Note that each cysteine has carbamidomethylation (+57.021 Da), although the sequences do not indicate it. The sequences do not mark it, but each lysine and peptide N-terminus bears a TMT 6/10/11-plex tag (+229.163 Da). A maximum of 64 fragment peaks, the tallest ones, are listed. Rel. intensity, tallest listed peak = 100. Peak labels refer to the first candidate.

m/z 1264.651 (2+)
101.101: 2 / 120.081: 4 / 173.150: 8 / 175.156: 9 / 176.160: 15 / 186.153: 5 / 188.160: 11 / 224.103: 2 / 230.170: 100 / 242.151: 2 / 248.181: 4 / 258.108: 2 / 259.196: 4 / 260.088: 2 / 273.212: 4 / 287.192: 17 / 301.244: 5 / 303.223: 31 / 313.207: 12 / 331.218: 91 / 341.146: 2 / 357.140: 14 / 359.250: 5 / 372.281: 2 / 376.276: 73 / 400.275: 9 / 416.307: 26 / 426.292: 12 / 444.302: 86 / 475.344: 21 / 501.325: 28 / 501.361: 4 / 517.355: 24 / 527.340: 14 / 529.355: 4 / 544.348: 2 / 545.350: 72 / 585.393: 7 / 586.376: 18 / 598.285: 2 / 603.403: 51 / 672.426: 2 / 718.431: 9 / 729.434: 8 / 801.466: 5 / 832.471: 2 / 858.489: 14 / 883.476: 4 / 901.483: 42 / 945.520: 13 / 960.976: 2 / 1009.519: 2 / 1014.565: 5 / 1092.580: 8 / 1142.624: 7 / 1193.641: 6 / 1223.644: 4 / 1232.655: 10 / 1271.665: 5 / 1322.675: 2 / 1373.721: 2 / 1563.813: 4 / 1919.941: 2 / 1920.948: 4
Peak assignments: {"imm(F)": 120.081, "tag ion": 230.170, "int LQ": 242.151, "int QE": 258.108, "int SGD": 260.088, "a1": 303.223, "b1": 331.218, "int PSGD": 357.140, "y1-NH3": 359.250, "y1": 376.276, "a2": 416.307, "b2-H2O": 426.292, "b2": 444.302, "y2": 475.344, "a3": 517.355, "b3-H2O": 527.340, "b3": 545.350, "y3-H2O": 585.393, "y3-NH3": 586.376, "int PSGDLQ": 598.285, "y3": 603.403, "y4": 718.431, "b5": 729.434, "y5-CH4SO": 801.466, "y6-CH4SO": 858.489, "b7-H2O": 883.476, "b7": 901.483, "y7-CH4SO": 945.520, "y7": 1009.519, "b8": 1014.565, "b9": 1142.624, "y9-CH4SO": 1193.641, "precursor-CH4SO^2+": 1232.655, "b10": 1271.665, "y10-CH4SO": 1322.675, "y12-CH4SO": 1563.813}
Peptide candidates:
- TLTPSGDLQETFSGM(+15.99)DQVK: 0.99
Mods: oxidation on M15
Bond coverage: 13 of 18
Protein match: Presequence protease, mitochondrial (Pitrm1, Q8K411)
Position in protein: 729-747
Species: Mus musculus
Observed mass: 2527.287 Da
Stretches of unproven order: P4-S5, G6-D7, T11-F12, S13-M15

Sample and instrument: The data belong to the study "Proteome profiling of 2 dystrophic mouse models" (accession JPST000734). Species sampled: Mus musculus. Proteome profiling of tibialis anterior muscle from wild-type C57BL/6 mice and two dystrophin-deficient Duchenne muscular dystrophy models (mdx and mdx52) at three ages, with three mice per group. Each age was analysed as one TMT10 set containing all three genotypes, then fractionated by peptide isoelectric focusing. The sample: strain: C57BL/6 background; material: tibialis anterior muscle; health: mixed: healthy and Duchenne muscular dystrophy models; time: 16 weeks of age; multiplexed genotypes: wild type, mdx, mdx52 (3 mice each); fraction: IEF fraction 20. The peptides come from proteins digested with trypsin. Measured on Q Exactive (HCD).